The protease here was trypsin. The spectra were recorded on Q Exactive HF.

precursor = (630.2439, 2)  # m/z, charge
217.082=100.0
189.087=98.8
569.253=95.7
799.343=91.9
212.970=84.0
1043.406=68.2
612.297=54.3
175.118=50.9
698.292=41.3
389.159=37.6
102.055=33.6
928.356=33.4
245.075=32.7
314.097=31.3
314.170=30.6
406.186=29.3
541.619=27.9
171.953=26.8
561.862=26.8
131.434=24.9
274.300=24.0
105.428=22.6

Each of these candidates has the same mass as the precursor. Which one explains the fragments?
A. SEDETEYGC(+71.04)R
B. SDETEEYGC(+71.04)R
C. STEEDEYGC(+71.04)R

Final answer: A, SEDETEYGC(+71.04)R. For the b and y ions, the match counts are 7 for A, 4 for B and 5 for C.

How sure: firm, 99%
Peak labels: y1 (175.118), y3 (406.186), y4 (569.253), y5 (698.292), y6 (799.343), y8 (1043.406), b2 (217.082), y3-NH3 (389.159), b3-H2O (314.097), a2 (189.087), internal ED (245.075), immonium E (102.055)